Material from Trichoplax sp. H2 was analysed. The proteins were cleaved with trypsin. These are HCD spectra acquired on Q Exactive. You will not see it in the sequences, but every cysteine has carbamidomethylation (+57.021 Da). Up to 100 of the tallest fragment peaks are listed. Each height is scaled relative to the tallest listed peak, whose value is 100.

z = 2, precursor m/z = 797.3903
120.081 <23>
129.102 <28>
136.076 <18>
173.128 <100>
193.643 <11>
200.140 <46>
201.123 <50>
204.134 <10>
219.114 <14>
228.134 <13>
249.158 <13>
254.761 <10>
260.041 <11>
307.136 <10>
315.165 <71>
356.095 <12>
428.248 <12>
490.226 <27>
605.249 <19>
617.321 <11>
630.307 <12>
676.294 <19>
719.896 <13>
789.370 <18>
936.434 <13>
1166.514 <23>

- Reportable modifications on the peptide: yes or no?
  No, nothing to report.

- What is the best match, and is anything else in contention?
  - TVNLTEFLADGNDGK (prob. 99%)

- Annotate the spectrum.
  F immonium at 120.08; y1-H2O+ at 129.10; a2+ at 173.13; int(NL-CO) at 200.14; b2+ at 201.12; y2+ at 204.13; int(NL) at 228.13; b3+ at 315.17; b4+ at 428.25; y5+ at 490.23; y6+ at 605.25; y7+ at 676.29; y8+ at 789.37; y9+ at 936.43; y11+ at 1166.51

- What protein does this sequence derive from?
  RRM domain-containing protein (TRIADDRAFT_53556, B3RPI6, Trichoplax adhaerens), residues 18 to 32.

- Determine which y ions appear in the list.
  y2, y5, y6, y7, y8, y9 and y11.

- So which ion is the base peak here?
  The annotation at m/z 173.128 is a2+, which stands for the first 2 residues (TV), charge 1+, minus CO.